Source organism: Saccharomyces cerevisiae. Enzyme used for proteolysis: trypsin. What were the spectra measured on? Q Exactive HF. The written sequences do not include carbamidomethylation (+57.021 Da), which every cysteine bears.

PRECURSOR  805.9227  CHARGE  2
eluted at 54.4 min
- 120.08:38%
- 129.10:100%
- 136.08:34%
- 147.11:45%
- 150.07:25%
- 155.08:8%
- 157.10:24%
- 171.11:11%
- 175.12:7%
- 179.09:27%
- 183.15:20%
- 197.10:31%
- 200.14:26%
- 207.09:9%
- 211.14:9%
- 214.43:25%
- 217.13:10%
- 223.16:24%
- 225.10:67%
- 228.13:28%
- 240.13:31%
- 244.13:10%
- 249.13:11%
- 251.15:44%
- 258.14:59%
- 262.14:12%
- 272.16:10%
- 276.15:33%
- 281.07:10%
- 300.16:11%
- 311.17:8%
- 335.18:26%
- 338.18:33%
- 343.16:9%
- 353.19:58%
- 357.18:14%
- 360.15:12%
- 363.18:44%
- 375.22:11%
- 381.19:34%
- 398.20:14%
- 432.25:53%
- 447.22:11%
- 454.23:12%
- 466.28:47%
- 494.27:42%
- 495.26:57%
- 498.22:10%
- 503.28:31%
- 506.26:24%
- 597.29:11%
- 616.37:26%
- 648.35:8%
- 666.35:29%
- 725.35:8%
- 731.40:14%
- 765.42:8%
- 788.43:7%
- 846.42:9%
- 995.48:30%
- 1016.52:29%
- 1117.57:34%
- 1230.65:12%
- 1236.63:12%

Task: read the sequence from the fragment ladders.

The precursor at m/z 805.9227, charge 2+, has a neutral mass of 1609.831 Da.

y ladder from the C-terminus, baseline water + proton = 19.018:
y1 147.11: +128.09 = K
y2 276.15: +129.04 = E
y3 375.22: +99.07 = V
y4 432.25: +57.03 = G
y5 503.28: +71.03 = A
y6 616.37: +113.09 = L/I
y7 731.40: +115.03 = D
y8 846.42: +115.02 = D
y10 1016.52: +170.10 = a gap consistent with A + V, or G + L/I
y11 1117.57: +101.05 = T
y12 1230.65: +113.08 = L/I
Going from the last y ion to the whole peptide (MH+): 380.19 = a stretch that the mass alone does not identify

b ions read from the N-terminal end; the starting point is a proton (1.007):
b ion 157.10: +156.09 = a gap consistent with R, or G + V
b ion 244.13: +87.03 = S
b ion 381.19: +137.06 = H
b ion 494.27: +113.08 = L/I
b ion 666.35: +172.08 = a gap consistent with A + T
b ion 765.42: +99.07 = V
b ion 995.48: +230.06 = a mass that would fit D + D
b ion 1236.63: +241.15 = a gap consistent with L/I + Q
From the last b ion to the whole peptide (MH+ - H2O): 356.20 = a stretch that the mass alone does not identify

The complement of y 1016.52 lies 71.02 from b 666.35: A

These singly charged ions give only part of the sequence: [156.09]SHLTAVDDLAGVEK. Mass does not tell L from I, so L stands for either.

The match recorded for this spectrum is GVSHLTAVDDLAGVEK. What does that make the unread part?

156.09 Da is GV, whose residues add up to 156.090.
The whole peptide comes to 1609.831 Da, against 1609.831 measured.

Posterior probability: 99%
Peaks accounted for:
129.10 a_2+
225.10 internal-SH
258.14 y_2-H2O+
353.19 a_4+
432.25 y_4+
466.28 a_5+
147.11 y_1+
363.18 b_4-H2O+
251.15 internal-HL
494.27 b_5+
381.19 b_4+
1117.57 y_11+
276.15 y_2+
338.18 internal-SHL
503.28 y_5+
197.10 internal-SH-CO
995.48 b_10+
666.35 b_7+
1016.52 y_10+
228.13 internal-AGV
616.37 y_6+
223.16 internal-HL-CO
157.10 b_2+
731.40 y_7+
357.18 internal-DLAG
1236.63 b_13+
1230.65 y_12+
171.11 internal-AV
300.16 internal-DLA
375.22 y_3+
244.13 b_3+
272.16 internal-TAV
846.42 y_8+
207.09 internal-SH-H2O
765.42 b_8+
648.35 b_7-H2O+